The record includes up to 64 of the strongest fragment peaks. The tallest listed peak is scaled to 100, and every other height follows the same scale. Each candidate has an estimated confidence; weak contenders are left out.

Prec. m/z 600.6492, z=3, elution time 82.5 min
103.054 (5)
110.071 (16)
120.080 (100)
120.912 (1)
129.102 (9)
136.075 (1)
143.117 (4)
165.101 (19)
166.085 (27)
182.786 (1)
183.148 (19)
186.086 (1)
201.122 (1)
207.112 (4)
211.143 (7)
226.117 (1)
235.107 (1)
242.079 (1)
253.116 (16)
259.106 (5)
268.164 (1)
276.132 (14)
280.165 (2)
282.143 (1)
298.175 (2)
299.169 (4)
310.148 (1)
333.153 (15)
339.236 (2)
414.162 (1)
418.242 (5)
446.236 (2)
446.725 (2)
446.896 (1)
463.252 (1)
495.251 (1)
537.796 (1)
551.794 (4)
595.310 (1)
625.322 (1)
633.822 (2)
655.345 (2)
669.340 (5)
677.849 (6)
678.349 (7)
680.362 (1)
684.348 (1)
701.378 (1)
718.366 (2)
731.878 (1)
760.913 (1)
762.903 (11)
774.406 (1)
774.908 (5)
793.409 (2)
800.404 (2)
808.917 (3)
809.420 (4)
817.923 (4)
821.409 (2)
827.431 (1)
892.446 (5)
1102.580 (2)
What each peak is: H immonium = 110.071, F immonium = 120.080, y1 = 166.085, int. IP-CO = 183.148, int. QG = 186.086, int. IS = 201.122, int. IP = 211.143, y2-H2O = 235.107, y2 = 253.116, b2-NH3 = 259.106, int. GIP = 268.164, b2 = 276.132, int. PIS-H2O = 280.165, int. PIS = 298.175, int. QGI = 299.169, int. THA = 310.148, b3 = 333.153, int. PLK = 339.236, a4 = 418.242, b4 = 446.236, y4 = 463.252, b11^2 = 633.822, b12^2 = 669.340, y12^2 = 677.849, y12^2+i = 678.349, int. PLKDET = 684.348, y14^2 = 762.903, b14^2 = 774.406, b15-H2O^2 = 808.917, b15-H2O^2+i = 809.420, b15^2 = 817.923
Best hit: FQGIPLKDETHAPISF
P(correct): 90%
PTMs: none
Precursor error: +0.2 ppm
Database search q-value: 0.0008
Protein match: ATP synthase subunit b (Bma-asb-1, A0A0H5S422)
Organism: Brugia malayi
Measured neutral mass: 1798.926 Da
Cleavage: one end was not made by the enzyme
Order taken from the database: F1-Q2, P5-H11, P13-I14

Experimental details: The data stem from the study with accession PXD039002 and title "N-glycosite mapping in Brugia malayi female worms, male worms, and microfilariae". The sample was taken from Brugia malayi. Experimental condition: material: whole worms; time: adult female; treatment: PNGase F deglycosylation in 18O water; extract: total tryptic peptides (no enrichment). Digestion of the proteins employed trypsin. How were the spectra acquired? On Q Exactive, using HCD.